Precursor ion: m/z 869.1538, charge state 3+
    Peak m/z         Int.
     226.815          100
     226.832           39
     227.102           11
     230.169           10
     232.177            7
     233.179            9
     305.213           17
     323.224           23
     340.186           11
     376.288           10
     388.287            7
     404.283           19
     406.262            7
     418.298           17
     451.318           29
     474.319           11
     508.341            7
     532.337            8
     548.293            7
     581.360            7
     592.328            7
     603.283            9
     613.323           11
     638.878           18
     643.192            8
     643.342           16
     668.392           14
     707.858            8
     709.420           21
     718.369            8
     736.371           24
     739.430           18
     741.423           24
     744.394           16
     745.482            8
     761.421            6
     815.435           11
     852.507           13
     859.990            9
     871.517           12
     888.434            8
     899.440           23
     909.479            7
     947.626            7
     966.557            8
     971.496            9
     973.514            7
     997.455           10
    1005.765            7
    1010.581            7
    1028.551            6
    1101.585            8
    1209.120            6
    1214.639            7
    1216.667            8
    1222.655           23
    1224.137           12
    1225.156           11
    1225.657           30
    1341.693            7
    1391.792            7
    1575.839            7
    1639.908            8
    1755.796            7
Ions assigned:
ion	m/z
tag ion	305.213
a1	376.288
b1	404.283
y5 2+	474.319
y8 2+	638.878
b3	668.392
b4	739.430
b5	852.507
y5	947.626
b6	966.557
y16 2+	1101.585
y9	1391.792
y11	1639.908
Candidates:
1. (tmtpro)-VTYALNFTDVDDK(tmtpro)IINR - secure
Molecular formula: C105[13C]14H191N25[15N]4O35
Theoretical neutral mass: 2604.4408 Da
Mass error: -0.5 ppm
Share of listed intensity explained: 18%
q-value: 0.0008
Species: Bdellovibrio bacteriovorus
Order taken from the database: T2-Y3, F7-T8, V10-D12, K13-R17

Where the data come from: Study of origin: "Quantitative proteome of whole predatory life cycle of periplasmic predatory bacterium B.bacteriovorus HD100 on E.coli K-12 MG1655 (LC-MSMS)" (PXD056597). This one is from Bdellovibrio bacteriovorus HD100. Sample details: strain: HD100 and K-12 MG1655; material: cell pellet; genotype: wild type; medium: Ca/HEPES buffer. The enzyme used for digestion was trypsin. Instrument = Orbitrap Fusion Lumos.